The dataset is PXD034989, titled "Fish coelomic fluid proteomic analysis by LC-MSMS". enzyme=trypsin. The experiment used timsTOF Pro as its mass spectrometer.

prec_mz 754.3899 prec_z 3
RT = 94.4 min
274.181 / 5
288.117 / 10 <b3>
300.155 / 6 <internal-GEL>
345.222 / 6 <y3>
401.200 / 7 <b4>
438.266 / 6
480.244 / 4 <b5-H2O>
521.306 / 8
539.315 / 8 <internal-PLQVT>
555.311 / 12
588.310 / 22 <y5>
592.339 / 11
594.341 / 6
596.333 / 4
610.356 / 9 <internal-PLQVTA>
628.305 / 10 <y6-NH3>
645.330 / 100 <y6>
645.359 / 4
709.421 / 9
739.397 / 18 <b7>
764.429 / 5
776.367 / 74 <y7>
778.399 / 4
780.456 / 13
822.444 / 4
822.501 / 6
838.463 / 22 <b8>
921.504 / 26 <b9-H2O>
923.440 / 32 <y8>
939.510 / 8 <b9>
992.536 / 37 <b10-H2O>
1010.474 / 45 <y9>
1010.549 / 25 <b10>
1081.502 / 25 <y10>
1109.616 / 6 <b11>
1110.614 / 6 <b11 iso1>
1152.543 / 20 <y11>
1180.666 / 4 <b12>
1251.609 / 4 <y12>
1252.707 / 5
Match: TGELPLQVTAVAASFMGQDAVR (prob. 0.99)
Mods: none | Molecular formula: C98H161N27O32S | Bond coverage: 14 of 21 | Observed mass: 2260.148 Da | Stretches of unproven order: T1-E3, P5-Q7, Q18-D19, A20-R22